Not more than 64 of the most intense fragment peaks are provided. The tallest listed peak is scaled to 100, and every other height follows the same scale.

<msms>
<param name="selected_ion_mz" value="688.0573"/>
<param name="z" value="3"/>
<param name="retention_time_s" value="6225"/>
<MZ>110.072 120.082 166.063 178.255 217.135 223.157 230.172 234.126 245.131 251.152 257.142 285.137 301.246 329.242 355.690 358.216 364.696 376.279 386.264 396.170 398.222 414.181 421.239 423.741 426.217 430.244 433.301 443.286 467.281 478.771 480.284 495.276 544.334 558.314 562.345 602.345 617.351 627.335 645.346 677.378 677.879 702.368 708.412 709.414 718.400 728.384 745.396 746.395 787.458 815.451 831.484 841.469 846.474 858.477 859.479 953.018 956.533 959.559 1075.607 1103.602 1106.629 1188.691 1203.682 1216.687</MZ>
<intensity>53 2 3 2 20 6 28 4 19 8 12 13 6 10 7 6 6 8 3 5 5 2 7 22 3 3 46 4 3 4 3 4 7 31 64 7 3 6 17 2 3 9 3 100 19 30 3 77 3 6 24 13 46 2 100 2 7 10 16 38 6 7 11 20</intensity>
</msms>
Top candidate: (tmt)-VGGDSTLPFLHFEGK(tmt)
Assignment confidence: 0.99
Mods: a TMT 6/10/11-plex tag on the N-terminus and a TMT 6/10/11-plex tag on K15
Matched intensity: 93%
Backbone bonds with an ion: 14 of 14
Source protein: CO dehydrogenase/acetyl-CoA synthase delta subunit, TIM barrel (Dhaf_2793, B8FX98)
Neutral mass: 2061.150 Da
Residues the ladder does not order: none
Assigned peaks: 110.072 immonium H, 120.082 immonium F, 217.135 internal PF-CO, 223.157 internal LH-CO, 230.172 intact tag, 245.131 internal PF, 251.152 internal LH, 257.142 internal HF-CO, 285.137 internal HF, 301.246 a1, 329.242 b1, 358.216 internal LPF, 376.279 y1, 386.264 b2, 396.170 internal HFE-H2O, 398.222 internal FLH, 414.181 internal HFE, 423.741 y5²⁺, 433.301 y2, 443.286 b3, 480.284 y6²⁺, 495.276 internal PFLH, 544.334 y3-H2O, 558.314 b4, 562.345 y3, 602.345 y8²⁺, 617.351 a5, 627.335 b5-H2O, 645.346 b5, 677.378 b11²⁺, 677.879 b11²⁺ M+1, 709.414 y4, 718.400 a6, 728.384 b6-H2O, 746.395 b6, 831.484 a7, 841.469 b7-H2O, 846.474 y5, 859.479 b7, 956.533 b8, 959.559 y6, 1075.607 a9, 1103.602 b9, 1106.629 y7, 1188.691 a10, 1203.682 y8, 1216.687 b10

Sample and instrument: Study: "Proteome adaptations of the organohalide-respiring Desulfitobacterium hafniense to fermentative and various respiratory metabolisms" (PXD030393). The sample material stems from Desulfitobacterium hafniense DCB-2. Recorded for this sample: strain: DCB-2; material: cells; extract: OFF-Gel peptide fraction; fraction: 04. Proteins were proteolysed with trypsin. The spectra come from Orbitrap Fusion Lumos, and fragmentation was by HCD.